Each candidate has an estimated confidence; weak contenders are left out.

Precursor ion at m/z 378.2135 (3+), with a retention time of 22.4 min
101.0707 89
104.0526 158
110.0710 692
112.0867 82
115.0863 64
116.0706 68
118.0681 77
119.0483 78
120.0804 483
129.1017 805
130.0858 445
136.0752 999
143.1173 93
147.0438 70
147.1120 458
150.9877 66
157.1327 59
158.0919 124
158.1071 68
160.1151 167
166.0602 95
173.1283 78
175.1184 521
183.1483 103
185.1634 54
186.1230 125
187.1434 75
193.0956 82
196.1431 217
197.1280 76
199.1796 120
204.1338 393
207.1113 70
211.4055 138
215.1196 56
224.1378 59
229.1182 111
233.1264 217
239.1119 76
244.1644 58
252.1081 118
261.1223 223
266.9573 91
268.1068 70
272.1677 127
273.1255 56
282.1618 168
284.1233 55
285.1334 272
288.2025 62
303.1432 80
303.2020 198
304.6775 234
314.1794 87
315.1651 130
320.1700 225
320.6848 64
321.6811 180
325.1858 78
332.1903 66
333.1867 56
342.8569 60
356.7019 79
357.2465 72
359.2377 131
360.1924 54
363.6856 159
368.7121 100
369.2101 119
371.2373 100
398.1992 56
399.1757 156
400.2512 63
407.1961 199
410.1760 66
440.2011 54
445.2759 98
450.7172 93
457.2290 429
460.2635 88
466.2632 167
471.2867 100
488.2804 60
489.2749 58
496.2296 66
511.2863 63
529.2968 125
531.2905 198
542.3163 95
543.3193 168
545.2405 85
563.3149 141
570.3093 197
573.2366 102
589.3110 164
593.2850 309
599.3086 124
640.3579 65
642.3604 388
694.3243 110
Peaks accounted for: y1 +K = 147.11; y2 +G = 204.13; y3 +V = 303.20; y4 +Y = 466.26; y5 +P = 563.31; y5++ = 282.16; b2 +YR = 320.17; b3 +H = 457.23; b3++ = 229.12; b4 +L = 570.31; y1-H2O = 129.10; y1-NH3 = 130.09; y2-H2O = 186.12; b2-NH3 = 303.14; b3-NH3 = 440.20; a4 = 542.32; int. PYV = 360.19; immonium H = 110.07; immonium R-NH3 = 112.09; immonium Y = 136.08
Rank 1: YRHLPYVGK
Estimated probability: 99%
PTMs: none | Molecular formula: C54H81N15O12 | Precursor mass error: -0.2 ppm | Backbone bonds with an ion: 7 of 8 | Neutral mass: 1131.619 Da

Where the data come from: The proteins underwent trypsin digestion. Run on Q Exactive HF.